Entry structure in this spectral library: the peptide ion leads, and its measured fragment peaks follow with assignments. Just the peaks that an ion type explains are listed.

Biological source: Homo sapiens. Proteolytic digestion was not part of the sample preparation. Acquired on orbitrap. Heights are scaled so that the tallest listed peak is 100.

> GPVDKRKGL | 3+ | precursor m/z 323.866
70.066 85 imm. P
72.081 46 imm. V
84.081 22 imm. K-NH3
86.097 38 imm. L/I
127.087 46 a2
132.102 4 y1
155.081 20 b2
169.134 8 int(PV-CO)
189.124 2 y2
197.128 4 int(PV)
226.156 4 a3
312.155 9 int(PVD)
369.176 4 b4
473.319 2 y4
584.386 22 y5-NH3
601.412 83 y5
698.433 4 y6-H2O
716.447 57 y6
797.498 15 y7-H2O
815.510 100 y7
912.555 66 y8
969.590 41 parent
Confidence: 99%

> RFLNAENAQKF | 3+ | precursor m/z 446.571
101.070 10 imm. Q
102.055 42 imm. E
120.081 25 imm. F
158.092 3 int(NA-CO)
166.086 11 y1
186.088 8 int(NA)
200.103 6 int(AQ)
228.135 3 int(LN)
244.093 3 int(EN)
257.160 2 int(QK)
276.181 4 a2
294.181 32 y2
314.146 11 int(NAQ)
389.268 12 a3
404.229 7 y3-H2O
405.215 12 y3-NH3
417.260 43 b3
422.242 7 y3
493.277 10 y4
514.275 3 b4-NH3
531.304 100 b4
574.344 57 a5
585.316 6 b5-NH3
590.292 8 y5-NH3
602.340 66 b5
607.318 29 y5
703.389 7 a6
714.352 4 b6-NH3
731.382 19 b6
736.357 3 y6
845.419 8 b7
Confidence: 99%

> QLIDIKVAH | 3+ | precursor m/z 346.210
72.081 7 imm. V
84.045 9 imm. Q-NH3
84.082 9 imm. K-NH3
86.097 100 imm. L/I
101.071 2 a1
110.071 12 imm. H
156.077 33 y1
201.123 11 int(ID-CO)
209.103 2 y2-H2O
219.129 3 y4-NH3 2+
224.139 12 b2-H2O
225.123 2 b2-NH3
227.114 16 y2
227.643 3 y4 2+
229.118 7 int(ID)
242.152 1 b2
242.188 2 int(IK)
299.209 3 int(KVA)
326.182 22 y3
337.223 6 b3-H2O
452.250 28 b4-H2O
454.277 34 y4
456.281 2 int(DIKV)
567.359 38 y5
664.381 1 y6-H2O
682.388 26 y6
795.471 12 y7
Confidence: 99%

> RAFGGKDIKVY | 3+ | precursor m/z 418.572
112.087 2 imm. R-NH3
120.081 14 imm. F
136.076 62 imm. Y
182.081 48 y1
186.124 5 int(GK)
228.145 5 b2
242.186 7 int(IK)
281.149 6 y2
347.218 2 a3
357.214 3 int(KDI)
357.687 9 b7-H2O 2+
375.212 7 b3
432.235 12 b4
456.281 12 int(DIKV)
461.260 16 a5
478.279 2 b9-H2O 2+
478.770 3 b9-NH3 2+
489.256 36 b5
617.352 10 b6
637.355 3 y5
715.359 4 b7-NH3
732.377 100 b7
817.471 28 a8
827.457 3 b8-H2O
845.463 42 b8
973.554 38 b9
1044.629 9 a10
1054.613 36 b10-H2O
1072.622 38 b10
1253.700 66 parent
Confidence: 99%

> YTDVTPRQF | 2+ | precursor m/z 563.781
84.045 4 imm. Q-NH3
101.071 4 imm. Q
120.081 13 imm. F
136.076 100 imm. Y
166.086 2 y1
173.129 6 int(VT-CO)
201.123 5 int(VT)
217.081 5 int(TD)
237.123 38 a2
247.107 6 b2-H2O
254.160 3 int(PR)
265.118 15 b2
276.134 2 y2-H2O
316.150 4 int(TDV)
362.133 9 b3-H2O
380.145 13 b3
450.245 2 y3
530.270 6 y4-NH3
547.298 48 y4
631.317 3 y5-NH3
648.346 52 y5
747.414 40 y6
845.422 3 y7-NH3
862.436 86 y7
963.489 18 y8
Confidence: 99%